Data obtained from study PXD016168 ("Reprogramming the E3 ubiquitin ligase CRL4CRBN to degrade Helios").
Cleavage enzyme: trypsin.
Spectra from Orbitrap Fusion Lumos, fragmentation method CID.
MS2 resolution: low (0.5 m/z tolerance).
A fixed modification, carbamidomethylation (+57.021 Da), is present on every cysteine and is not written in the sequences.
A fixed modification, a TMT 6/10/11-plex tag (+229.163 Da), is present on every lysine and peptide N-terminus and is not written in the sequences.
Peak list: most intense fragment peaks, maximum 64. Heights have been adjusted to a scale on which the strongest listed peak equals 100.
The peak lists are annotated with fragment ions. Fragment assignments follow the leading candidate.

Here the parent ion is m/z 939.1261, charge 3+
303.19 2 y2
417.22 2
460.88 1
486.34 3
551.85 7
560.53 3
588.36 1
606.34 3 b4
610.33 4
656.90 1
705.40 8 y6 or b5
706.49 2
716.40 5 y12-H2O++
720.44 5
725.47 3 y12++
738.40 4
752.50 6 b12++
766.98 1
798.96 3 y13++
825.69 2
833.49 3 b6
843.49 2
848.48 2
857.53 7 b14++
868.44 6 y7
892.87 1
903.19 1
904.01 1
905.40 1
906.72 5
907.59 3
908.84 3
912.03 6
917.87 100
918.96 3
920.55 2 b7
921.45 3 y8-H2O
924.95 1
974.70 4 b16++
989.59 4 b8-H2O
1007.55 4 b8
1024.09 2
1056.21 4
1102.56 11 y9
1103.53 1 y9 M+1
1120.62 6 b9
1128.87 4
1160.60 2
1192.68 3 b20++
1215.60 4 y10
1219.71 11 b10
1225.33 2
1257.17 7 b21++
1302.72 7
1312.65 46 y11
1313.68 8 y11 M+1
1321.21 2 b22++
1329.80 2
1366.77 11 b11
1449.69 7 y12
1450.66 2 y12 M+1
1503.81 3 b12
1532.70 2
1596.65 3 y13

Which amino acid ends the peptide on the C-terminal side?
R (arginine).

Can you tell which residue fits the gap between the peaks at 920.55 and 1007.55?
Spacing 87.00 -> serine (S), residue mass 87.03.

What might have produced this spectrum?
SAMSVQSSLVM(+15.99)HPIYAYGSEEQR
Probability: 99%